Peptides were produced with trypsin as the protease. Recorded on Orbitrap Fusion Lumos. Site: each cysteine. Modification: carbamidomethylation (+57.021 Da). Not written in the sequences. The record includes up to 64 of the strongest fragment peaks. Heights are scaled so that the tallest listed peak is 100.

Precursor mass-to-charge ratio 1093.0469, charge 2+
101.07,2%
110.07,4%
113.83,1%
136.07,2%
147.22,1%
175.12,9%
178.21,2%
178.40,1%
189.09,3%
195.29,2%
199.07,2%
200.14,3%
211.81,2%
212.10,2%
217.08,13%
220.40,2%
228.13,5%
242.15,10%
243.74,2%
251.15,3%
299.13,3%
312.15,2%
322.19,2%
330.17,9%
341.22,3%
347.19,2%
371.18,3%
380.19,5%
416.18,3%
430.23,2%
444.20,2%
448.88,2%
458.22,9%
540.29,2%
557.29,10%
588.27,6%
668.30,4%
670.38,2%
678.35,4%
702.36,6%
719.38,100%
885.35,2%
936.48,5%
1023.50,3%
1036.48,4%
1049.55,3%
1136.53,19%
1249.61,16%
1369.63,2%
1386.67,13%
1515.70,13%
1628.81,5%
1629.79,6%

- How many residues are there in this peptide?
  Length: 19 residues.

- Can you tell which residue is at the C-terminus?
  Arginine, written R.

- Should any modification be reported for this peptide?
  Nope.

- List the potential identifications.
  SEIQVLEHLNSTDPNSVFR [high]

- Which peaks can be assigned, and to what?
  175.12 y1, 322.19 y2, 719.38 y6, 1136.53 y10, 1249.61 y11, 1386.67 y12, 1515.70 y13, 1628.81 y14, 217.08 b2, 330.17 b3, 458.22 b4, 557.29 b5, 670.38 b6, 936.48 b8, 1049.55 b9, 702.36 y6-NH3, 1369.63 y12-NH3, 199.07 b2-H2O, 312.15 b3-H2O, 189.09 a2, 430.23 a4, 200.14 internal QV-CO, 212.10 internal PN, 228.13 internal QV, 242.15 internal IQ, 251.15 internal HL, 299.13 internal PNS, 341.22 internal IQV, 380.19 internal LEH, 101.07 imm(Q), 110.07 imm(H)

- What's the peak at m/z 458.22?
  m/z 458.22 is labelled b4, which refers to the first 4 residues (SEIQ), charge 1+.